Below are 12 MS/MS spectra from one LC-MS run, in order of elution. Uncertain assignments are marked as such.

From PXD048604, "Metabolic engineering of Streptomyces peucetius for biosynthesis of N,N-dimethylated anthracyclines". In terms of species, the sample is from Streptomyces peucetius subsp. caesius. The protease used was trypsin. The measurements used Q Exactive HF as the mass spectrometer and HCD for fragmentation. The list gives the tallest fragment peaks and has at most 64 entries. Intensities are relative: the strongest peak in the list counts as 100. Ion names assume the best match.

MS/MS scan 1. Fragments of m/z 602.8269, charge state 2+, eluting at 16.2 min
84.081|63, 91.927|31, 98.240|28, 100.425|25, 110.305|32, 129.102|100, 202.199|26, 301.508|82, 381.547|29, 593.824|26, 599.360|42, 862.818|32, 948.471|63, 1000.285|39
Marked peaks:
ion	m/z
y5	599.360
y8 +SFD	948.471
precursor-18(2+)	593.824
immonium K-17	84.081
Potential peptides:
  KQSFDKAPQR [0.60]

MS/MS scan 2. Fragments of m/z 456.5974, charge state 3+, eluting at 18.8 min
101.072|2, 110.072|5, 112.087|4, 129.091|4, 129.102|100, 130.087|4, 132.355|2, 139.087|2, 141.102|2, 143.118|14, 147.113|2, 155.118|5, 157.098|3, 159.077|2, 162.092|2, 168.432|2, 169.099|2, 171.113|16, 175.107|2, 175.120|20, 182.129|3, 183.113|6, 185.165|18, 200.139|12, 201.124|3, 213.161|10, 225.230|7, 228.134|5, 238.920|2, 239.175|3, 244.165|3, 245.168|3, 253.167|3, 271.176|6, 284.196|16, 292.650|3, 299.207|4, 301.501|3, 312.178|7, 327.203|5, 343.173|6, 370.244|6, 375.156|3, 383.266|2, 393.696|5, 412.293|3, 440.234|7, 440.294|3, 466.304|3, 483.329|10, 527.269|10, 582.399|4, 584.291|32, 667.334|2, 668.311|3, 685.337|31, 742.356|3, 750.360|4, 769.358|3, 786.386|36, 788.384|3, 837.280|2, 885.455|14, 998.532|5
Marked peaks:
ion	m/z
y1 +R	175.120
y2 +H	312.178
y3 +Q	440.234
y4 +S	527.269
y5 +G	584.291
y5(2+)	292.650
y6 +T	685.337
y6(2+)	343.173
y7 +T	786.386
y7(2+)	393.696
y8 +V	885.455
y9 +I	998.532
b2 +AK	200.139
b3 +A	271.176
b4 +V	370.244
b5 +I	483.329
b6 +V	582.399
y6-18	667.334
y6-17	668.311
y7-17	769.358
b2-18	182.129
b2-17	183.113
b3-18	253.167
b5-17	466.304
int. AV-28	143.118
int. TG	159.077
int. AV	171.113
int. VI-28	185.165
int. VT	201.124
int. VI	213.161
int. AVI	284.196
int. KAV	299.207
int. AVIV	383.266
int. KAVI	412.293
immonium Q	101.072
immonium H	110.072
immonium R-17	112.087
Potential peptides:
  AKAVIVTTGSQHR [0.98]
Modified residues: none
Formula: C58H102N20O18
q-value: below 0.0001

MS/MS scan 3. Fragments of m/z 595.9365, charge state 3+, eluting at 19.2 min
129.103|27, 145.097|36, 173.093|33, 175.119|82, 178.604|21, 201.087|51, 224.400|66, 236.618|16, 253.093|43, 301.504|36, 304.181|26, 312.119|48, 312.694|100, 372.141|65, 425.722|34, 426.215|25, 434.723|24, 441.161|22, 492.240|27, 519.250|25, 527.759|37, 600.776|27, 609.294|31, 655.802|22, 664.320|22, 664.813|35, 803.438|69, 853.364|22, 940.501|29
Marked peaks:
ion	m/z
y1 +R	175.119
y4(2+) +HRR	312.694
y6(2+) +ED	434.723
y7(2+) +D	492.240
y8(2+) +A	527.759
y9(2+) +Y	609.294
b3 +[-17.0265]-QEA	312.119
b4 +E	441.161
y4-17(2+)	304.181
y6-18(2+)	425.722
y6-17(2+)	426.215
y8-17(2+)	519.250
y9-17(2+)	600.776
y10-18(2+)	664.320
y10-17(2+)	664.813
int. EA-28	173.093
int. EA	201.087
int. DH	253.093
Potential peptides:
  [-17.0265]-QEAEQYADEDHRRR [0.99]
Modified residues: cyclisation to pyroglutamate on the N-terminus
Formula: C72H108N26O28
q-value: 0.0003

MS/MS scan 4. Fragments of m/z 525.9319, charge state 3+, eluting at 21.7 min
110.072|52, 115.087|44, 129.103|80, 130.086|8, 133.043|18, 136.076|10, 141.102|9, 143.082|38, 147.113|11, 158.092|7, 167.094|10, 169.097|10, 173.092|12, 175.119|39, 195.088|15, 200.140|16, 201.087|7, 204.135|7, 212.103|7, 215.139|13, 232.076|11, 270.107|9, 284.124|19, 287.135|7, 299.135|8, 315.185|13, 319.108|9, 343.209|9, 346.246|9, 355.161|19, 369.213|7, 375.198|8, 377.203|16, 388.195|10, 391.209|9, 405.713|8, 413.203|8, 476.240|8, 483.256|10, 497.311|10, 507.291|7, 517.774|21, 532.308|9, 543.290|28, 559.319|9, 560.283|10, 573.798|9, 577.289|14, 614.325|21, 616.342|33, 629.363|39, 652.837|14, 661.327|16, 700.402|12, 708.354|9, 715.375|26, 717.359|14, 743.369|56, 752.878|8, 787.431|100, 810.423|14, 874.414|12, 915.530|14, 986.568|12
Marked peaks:
ion	m/z
y1 +R	175.119
y3 +AE	375.198
y4 +T	476.240
y5 +T	577.289
y7 +PL	787.431
y8 +K	915.530
y9 +A	986.568
y10(2+) +C[+57.0215]	573.798
y12(2+) +SA	652.837
y13(2+) +E	717.359
y14(2+) +A	752.878
b2 +AA	143.082
y1-17	158.092
y2-17	287.135
y13-18(2+)	708.354
a2	115.087
int. SAC[+57.0215]	319.108
immonium C(cam)	133.043
Potential peptides:
  AAESAC[+57.0215]AKPLTTAER [0.99]
Modified residues: carbamidomethylation on C6
Formula: C64H110N20O24S
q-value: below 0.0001

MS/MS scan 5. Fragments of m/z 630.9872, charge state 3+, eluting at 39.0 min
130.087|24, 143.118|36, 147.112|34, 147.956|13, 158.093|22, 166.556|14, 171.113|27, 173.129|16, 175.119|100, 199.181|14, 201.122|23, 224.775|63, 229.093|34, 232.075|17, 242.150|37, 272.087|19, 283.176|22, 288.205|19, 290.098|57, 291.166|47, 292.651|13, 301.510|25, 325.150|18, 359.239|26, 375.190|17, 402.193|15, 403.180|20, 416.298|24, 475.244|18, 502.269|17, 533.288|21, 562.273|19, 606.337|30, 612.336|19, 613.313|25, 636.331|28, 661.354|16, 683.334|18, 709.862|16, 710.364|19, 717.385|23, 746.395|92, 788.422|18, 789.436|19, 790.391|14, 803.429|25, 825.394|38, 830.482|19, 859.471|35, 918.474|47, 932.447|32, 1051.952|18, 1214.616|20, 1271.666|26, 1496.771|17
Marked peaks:
ion	m/z
y1 +K	147.112
y3 +GS	291.166
y5 +LE	533.288
y6 +Q	661.354
y8 +AA	803.429
y12	1214.616
y13 +G	1271.666
y13(2+)	636.331
y14(2+) +F	709.862
y16(2+) +AC[+57.0215]	825.394
b3 +AGI	242.150
y1-17	130.087
y4-18	402.193
y4-17	403.180
int. PGK	283.176
y14(2+) M+1	710.364
Potential peptides:
  AGIAC[+57.0215]FGPGKEAAQLEGSK [0.99]
Modified residues: carbamidomethylation on C5
Formula: C81H131N23O27S
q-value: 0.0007

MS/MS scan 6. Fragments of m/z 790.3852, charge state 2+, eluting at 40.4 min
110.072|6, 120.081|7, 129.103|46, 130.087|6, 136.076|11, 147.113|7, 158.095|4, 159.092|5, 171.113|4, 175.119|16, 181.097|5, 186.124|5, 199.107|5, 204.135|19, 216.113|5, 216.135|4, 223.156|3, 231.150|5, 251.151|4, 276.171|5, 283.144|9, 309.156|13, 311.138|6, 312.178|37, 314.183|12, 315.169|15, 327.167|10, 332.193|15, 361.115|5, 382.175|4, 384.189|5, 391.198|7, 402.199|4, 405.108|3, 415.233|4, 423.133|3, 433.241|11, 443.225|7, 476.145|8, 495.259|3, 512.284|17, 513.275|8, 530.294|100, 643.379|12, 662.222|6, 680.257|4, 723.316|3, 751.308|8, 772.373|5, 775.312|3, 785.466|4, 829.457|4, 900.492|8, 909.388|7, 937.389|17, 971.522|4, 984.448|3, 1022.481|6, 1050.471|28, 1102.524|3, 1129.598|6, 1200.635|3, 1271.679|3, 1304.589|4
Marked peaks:
ion	m/z
y1 +K	147.113
y2 +G	204.135
y3 +Q	332.193
y4 +T	433.241
y5 +P	530.294
y6 +I	643.379
y7 +W	829.457
y7(2+)	415.233
y8 +A	900.492
y11 +DC[+57.0215]E	1304.589
b2 +KF	276.171
b3 +D	391.198
b6 +C[+57.0215]EA	751.308
b7 +W	937.389
b8 +I	1050.471
y1-18	129.103
y1-17	130.087
y2-18	186.124
y3-18	314.183
y3-17	315.169
y5-18	512.284
a6	723.316
a7	909.388
a8	1022.481
int. PT-28	171.113
int. PT-18	181.097
int. PT	199.107
int. PTQ-18	309.156
int. PTQ	327.167
int. PTQG	384.189
int. DC[+57.0215]E	405.108
int. FDC[+57.0215]	423.133
int. DC[+57.0215]EA	476.145
immonium F	120.081
immonium W	159.092
Potential peptides:
  KFDC[+57.0215]EAWIPTQGK [0.99]
Modified residues: carbamidomethylation on C4
Formula: C71H106N18O21S
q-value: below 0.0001

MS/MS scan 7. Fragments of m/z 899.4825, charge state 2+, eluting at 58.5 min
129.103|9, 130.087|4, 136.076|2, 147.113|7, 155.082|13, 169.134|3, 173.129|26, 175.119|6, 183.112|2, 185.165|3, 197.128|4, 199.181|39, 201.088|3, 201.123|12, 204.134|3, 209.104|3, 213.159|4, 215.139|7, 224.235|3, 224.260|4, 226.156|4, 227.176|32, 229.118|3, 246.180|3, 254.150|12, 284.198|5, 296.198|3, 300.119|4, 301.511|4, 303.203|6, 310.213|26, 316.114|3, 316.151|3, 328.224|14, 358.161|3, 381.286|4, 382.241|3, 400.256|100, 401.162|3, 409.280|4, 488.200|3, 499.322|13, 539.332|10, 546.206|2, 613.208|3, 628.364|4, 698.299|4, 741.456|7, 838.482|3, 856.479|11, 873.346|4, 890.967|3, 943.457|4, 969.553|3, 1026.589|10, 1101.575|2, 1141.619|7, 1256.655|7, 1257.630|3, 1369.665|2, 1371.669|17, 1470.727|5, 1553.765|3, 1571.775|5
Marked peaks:
ion	m/z
y1 +K	147.113
y2 +V	246.180
y3 +G	303.203
y4 +P	400.256
y5 +V	499.322
y6 +E	628.364
y7 +L	741.456
y8 +D	856.479
y9 +L	969.553
y10 +G	1026.589
y11 +D	1141.619
y12 +D	1256.655
y13 +D	1371.669
y14 +V	1470.727
y15 +T	1571.775
b2 +IL	227.176
b3 +T	328.224
y1-18	129.103
y1-17	130.087
y8-18	838.482
y15-18	1553.765
b3-18	310.213
b4-18	409.280
a2	199.181
precursor-17(2+)	890.967
int. PG	155.082
int. VP-28	169.134
int. TV-28	173.129
int. TV-18	183.112
int. VP	197.128
int. TV	201.123
int. LT	215.139
int. LD	229.118
int. VPG	254.150
int. TVD	316.151
int. DLE	358.161
Potential peptides:
  ILTVDDDGLDLEVPGVK [0.99]
Modified residues: none
Formula: C79H132N18O29
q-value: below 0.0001

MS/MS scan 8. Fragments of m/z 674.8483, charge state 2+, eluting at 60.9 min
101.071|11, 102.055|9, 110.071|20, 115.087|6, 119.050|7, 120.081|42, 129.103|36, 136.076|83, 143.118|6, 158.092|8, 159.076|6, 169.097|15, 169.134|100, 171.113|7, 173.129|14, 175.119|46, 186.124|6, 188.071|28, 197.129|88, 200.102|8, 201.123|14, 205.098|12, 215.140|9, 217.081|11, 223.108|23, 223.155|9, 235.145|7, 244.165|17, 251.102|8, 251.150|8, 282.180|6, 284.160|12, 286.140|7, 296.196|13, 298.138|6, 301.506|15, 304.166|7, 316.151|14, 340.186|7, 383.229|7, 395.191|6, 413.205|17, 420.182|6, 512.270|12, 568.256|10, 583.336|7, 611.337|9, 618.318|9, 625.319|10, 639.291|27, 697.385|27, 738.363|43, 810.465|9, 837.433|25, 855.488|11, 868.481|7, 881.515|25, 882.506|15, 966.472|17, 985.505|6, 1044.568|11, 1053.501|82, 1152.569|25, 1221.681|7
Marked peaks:
ion	m/z
y1 +R	175.119
y4 +MFD	568.256
y5 +A	639.291
y6 +V	738.363
y7 +V	837.433
y8 +E	966.472
y9 +S	1053.501
y10 +V	1152.569
y11(2+) +P	625.319
b2 +VP	197.129
b3 +V	296.196
b4 +S	383.229
b5 +E	512.270
b6 +V	611.337
y1-17	158.092
y3-17	420.182
a2	169.134
int. VA-28	143.118
int. VA	171.113
int. SE	217.081
int. PVS	284.160
int. VSE-18	298.138
int. VSE	316.151
int. PVSE	413.205
immonium E	102.055
immonium F	120.081
Potential peptides:
  VPVSEVVAMFDR [0.90]
Modified residues: none
Formula: C60H97N15O18S
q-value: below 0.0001

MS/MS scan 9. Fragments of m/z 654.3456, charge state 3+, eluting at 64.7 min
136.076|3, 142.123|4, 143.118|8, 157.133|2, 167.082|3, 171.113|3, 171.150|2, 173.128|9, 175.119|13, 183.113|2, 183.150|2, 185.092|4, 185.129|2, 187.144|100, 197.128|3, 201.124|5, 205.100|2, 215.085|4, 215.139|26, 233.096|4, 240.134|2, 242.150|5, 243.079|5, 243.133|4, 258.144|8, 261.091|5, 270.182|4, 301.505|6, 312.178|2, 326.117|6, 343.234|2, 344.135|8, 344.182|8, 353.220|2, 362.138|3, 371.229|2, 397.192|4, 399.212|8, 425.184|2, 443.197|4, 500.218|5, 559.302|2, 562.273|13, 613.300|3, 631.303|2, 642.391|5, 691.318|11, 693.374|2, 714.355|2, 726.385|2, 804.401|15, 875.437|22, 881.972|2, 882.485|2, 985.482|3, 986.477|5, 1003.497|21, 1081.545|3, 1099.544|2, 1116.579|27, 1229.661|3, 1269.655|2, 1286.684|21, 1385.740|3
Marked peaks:
ion	m/z
y1 +R	175.119
y2 +H	312.178
y3 +S	399.212
y4 +Y	562.273
y5 +E	691.318
y6 +L	804.401
y7 +A	875.437
y8 +Q	1003.497
y9 +L	1116.579
y10 +I	1229.661
y11 +G	1286.684
y12 +V	1385.740
y12(2+)	693.374
b2 +TL	215.139
b3 +E	344.182
y8-18	985.482
y8-17	986.477
y9-17	1099.544
y11-17	1269.655
b2-18	197.128
b7-18	714.355
a2	187.144
int. GI-28	143.118
int. AL-28	157.133
int. GI	171.113
int. TV-28	173.128
int. TV-18	183.113
int. AL	185.129
int. TV	201.124
int. MT-28	205.100
int. MT-18	215.085
int. MT	233.096
int. TVG-18	240.134
int. LQ	242.150
int. EM-18	243.079
int. LE	243.133
int. TVG	258.144
int. EM	261.091
int. VGI	270.182
int. EMT	362.138
int. TVGI	371.229
immonium Y	136.076
Potential peptides:
  TLEMTVGILQALEYSHR [0.99]
Modified residues: none
Formula: C86H141N23O27S
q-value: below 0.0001

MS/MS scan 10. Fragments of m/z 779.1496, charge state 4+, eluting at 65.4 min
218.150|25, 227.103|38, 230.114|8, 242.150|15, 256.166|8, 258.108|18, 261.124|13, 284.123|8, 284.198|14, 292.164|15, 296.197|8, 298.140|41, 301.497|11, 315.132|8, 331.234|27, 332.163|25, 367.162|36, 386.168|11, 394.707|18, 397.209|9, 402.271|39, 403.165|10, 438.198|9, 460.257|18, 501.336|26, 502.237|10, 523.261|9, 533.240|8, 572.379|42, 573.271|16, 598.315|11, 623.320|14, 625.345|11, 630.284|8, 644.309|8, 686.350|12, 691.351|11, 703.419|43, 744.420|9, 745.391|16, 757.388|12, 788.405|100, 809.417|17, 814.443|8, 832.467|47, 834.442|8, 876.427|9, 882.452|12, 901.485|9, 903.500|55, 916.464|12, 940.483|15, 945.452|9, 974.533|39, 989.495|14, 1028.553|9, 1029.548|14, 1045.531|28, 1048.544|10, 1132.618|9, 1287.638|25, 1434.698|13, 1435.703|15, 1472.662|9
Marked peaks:
ion	m/z
y2 +AK	218.150
y3 +L	331.234
y4 +A	402.271
y5 +V	501.336
y6 +A	572.379
y7 +M	703.419
y8 +E	832.467
y9 +A	903.500
y10 +A	974.533
y12 +SA	1132.618
b3 +IVA	284.198
b6 +GEQ	598.315
b7 +F	745.391
b8 +M	876.427
y8-18	814.443
y11-17	1028.553
b9-18	945.452
b16-18(2+)	882.452
int. ASA	230.114
int. AVA	242.150
int. ALA	256.166
int. AGE	258.108
int. APE	298.140
int. GEQ	315.132
int. PYA	332.163
int. AGEQ	386.168
int. AAEM	403.165
int. KPYA	460.257
Potential peptides:
  IVAGEQFMSVYKPYAPEASAAAEMAVALAK [0.90]
Modified residues: none
Formula: C141H221N33O42S2
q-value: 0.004

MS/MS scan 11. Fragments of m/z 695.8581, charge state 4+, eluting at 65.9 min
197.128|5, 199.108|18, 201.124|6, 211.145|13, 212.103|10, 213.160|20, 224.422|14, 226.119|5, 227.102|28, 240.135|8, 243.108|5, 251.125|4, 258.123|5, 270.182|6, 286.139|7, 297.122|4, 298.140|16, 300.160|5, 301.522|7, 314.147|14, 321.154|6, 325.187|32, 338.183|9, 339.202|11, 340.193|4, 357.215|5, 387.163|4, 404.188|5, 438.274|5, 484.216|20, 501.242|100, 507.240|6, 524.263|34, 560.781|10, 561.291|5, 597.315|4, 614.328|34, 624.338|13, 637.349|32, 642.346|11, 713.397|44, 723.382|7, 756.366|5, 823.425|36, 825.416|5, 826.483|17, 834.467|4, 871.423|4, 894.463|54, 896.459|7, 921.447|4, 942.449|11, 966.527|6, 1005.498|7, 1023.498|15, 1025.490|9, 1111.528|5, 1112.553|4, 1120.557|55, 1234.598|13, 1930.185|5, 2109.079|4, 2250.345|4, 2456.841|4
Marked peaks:
ion	m/z
y3 +NDR	404.188
y4 +P	501.242
y4(2+)	251.125
y5 +I	614.328
y6 +V	713.397
y7 +I	826.483
b3 +ANQ	314.147
y3-17	387.163
y4-17	484.216
b3-17	297.122
int. DGI	286.139
int. IPN	325.187
Potential peptides:
  ANQAEDGIAELREEVDTLIVIPNDR [0.90]
Modified residues: none
Formula: C117H194N34O44
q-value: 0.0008

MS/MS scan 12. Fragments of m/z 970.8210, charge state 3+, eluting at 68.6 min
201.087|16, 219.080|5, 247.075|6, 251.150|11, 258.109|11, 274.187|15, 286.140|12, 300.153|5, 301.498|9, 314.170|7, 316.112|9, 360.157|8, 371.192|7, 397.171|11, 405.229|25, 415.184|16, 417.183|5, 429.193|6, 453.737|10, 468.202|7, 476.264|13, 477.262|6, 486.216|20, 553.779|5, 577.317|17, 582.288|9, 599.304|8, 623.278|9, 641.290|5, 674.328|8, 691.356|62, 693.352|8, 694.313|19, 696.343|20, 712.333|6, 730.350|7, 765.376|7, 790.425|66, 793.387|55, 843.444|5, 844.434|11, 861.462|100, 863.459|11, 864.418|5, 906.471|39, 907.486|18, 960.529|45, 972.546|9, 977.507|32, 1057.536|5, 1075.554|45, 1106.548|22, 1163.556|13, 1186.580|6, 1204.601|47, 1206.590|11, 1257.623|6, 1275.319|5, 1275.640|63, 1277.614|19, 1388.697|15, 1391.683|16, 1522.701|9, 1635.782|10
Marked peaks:
ion	m/z
y2 +VR	274.187
y3 +M	405.229
y4 +A	476.264
y5 +T	577.317
y6 +N	691.356
y7 +V	790.425
y8 +A	861.462
y9 +V	960.529
y10 +D	1075.554
y11 +E	1204.601
y12 +A	1275.640
b2 +LH	251.150
b6	623.278
b7 +A	694.313
b8 +V	793.387
b9 +L	906.471
b9(2+)	453.737
b10 +A	977.507
b11 +E	1106.548
b11(2+)	553.779
b12 +G	1163.556
b12(2+)	582.288
b14 +LD	1391.683
b14(2+)	696.343
b15 +M	1522.701
b16 +L	1635.782
y6-17	674.328
y8-18	843.444
y8-17	844.434
y10-18	1057.536
y11-18	1186.580
y12-18	1257.623
int. AE	201.087
int. DM-28	219.080
int. DM	247.075
int. EGA	258.109
int. DAV	286.140
int. EGL	300.153
int. LAE	314.170
int. AED	316.112
int. LDM	360.157
int. LAEG	371.192
int. EGLD	415.184
int. GLDM	417.183
Potential peptides:
  LHEGADAVLAEGLDMLAEDVAVNTAMVR [0.99]
Modified residues: none
Formula: C123H204N34O43S2
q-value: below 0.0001